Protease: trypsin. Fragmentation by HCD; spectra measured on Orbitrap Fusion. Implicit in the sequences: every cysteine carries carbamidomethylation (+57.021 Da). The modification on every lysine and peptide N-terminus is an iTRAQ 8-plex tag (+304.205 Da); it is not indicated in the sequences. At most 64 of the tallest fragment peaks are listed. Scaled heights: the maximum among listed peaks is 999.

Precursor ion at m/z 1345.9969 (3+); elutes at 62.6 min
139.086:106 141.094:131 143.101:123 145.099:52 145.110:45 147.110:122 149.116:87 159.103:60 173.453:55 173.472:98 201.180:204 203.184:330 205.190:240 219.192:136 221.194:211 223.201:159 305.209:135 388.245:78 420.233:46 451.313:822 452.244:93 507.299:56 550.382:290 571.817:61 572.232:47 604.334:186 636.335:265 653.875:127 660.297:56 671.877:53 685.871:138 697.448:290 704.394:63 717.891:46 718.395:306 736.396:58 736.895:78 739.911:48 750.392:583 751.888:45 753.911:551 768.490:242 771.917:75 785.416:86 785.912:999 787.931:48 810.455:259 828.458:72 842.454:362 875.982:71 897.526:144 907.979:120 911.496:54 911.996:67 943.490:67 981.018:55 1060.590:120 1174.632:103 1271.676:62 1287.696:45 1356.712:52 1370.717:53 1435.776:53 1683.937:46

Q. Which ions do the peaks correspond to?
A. 451.313 = y1 | 550.382 = y2 | 697.448 = y3 | 768.490 = y4 | 897.526 = y5 | 1060.590 = y6 | 1174.632 = y7 | 1287.696 = y8 | 452.244 = b1 | 507.299 = b3++ | 571.817 = b4++ | 1271.676 = b5 | 636.335 = b5++ | 1370.717 = b6 | 685.871 = b6++ | 750.392 = b7++ | 785.912 = b8++ | 842.454 = b9++ | 1435.776 = b7-CH4SO | 305.209 = intact tag

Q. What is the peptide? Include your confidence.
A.
1) M[Oxidation]KEEEVEALM[Oxidation]AGQEDSNGCINYEAFVK: very high

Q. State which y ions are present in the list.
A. y1, y2, y3, y4, y5, y6, y7 and y8.

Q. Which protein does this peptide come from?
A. Myosin light chain 1/3, skeletal muscle isoform (A0A4X1UWV2), residues 286 to 312; the same sequence is also encoded elsewhere (other genes: 15).